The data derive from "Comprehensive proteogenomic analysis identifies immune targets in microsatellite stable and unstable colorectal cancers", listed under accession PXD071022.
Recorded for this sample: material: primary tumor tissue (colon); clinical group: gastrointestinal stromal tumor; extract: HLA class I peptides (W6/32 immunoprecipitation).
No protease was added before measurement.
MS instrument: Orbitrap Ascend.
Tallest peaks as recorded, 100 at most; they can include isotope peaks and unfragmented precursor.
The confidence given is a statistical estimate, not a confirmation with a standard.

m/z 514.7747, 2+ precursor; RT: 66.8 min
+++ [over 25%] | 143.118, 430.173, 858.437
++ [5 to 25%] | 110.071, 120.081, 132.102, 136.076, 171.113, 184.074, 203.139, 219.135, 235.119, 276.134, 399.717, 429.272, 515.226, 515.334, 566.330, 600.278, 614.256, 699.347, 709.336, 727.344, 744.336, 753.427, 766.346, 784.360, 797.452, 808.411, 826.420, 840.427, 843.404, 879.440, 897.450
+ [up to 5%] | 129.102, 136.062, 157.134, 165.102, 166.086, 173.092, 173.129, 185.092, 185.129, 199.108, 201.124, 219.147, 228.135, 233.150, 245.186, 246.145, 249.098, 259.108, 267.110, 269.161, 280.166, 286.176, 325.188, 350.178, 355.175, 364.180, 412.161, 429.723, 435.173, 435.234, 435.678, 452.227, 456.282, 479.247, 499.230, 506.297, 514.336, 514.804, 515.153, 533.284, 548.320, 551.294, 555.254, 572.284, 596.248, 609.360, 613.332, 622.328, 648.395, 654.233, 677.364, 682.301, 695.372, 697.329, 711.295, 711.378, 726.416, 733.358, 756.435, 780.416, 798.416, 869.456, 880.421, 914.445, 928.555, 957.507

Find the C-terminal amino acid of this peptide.
L/I, leucine or isoleucine.

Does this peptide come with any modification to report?
No reportable modification.

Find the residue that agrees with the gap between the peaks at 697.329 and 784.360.
The spacing of 87.031 matches serine (S), whose residue mass is 87.032.

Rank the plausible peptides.
AVYEHPSIL
Confidence in the match: 0.99
Alternative assignments: none found

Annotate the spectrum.
immonium H at 110.071; y1 at 132.102; immonium Y at 136.076; a2 at 143.118; b2 at 171.113; int. SI-CO at 173.129; int. PS at 185.092; int. SI at 201.124; int. HP at 235.119; y2 at 245.186; int. EH-H2O at 249.098; int. EH at 267.110; int. YEH-H2O at 412.161; y4 at 429.272; y7++ at 429.723; int. YEH at 430.173; int. HPSI at 435.234; y5-H2O at 548.320; y5 at 566.330; a5 at 572.284; b5 at 600.278; y6-H2O at 677.364; y6 at 695.372; b6 at 697.329; b7-H2O at 766.346; b7 at 784.360; y7-H2O at 840.427; y7 at 858.437; a8 at 869.456; b8-H2O at 879.440; b8 at 897.450; y8 at 957.507

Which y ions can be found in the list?
y1, y2, y4, y5, y6, y7 and y8.

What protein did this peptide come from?
Biotinidase (BTD, P43251), residues 61 to 69.